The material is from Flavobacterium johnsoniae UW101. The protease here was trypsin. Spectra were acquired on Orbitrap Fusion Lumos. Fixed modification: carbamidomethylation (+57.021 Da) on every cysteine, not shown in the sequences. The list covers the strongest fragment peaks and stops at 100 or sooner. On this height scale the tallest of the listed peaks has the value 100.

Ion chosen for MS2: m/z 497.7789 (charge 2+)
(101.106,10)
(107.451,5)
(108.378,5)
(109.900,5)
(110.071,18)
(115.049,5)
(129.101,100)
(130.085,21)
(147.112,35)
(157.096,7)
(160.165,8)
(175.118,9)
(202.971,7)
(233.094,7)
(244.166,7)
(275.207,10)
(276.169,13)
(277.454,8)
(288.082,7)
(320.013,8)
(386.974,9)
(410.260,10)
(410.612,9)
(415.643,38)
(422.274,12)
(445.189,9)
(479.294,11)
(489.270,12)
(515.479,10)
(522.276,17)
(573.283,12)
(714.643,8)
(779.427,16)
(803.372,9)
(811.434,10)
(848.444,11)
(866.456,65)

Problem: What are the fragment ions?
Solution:
147.112  y_1
275.207  y_2
422.274  y_3
779.427  y_6
866.456  y_7
573.283  b_5
848.444  b_7
129.101  y_1-H2O
130.085  y_1-NH3
101.106  a_1
489.270  precursor-NH3^2
445.189  int(SIED)

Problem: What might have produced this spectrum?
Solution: KSIEDFKK
How sure: 0.99
Competing matches: nothing close

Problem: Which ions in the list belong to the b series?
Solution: b5 and b7.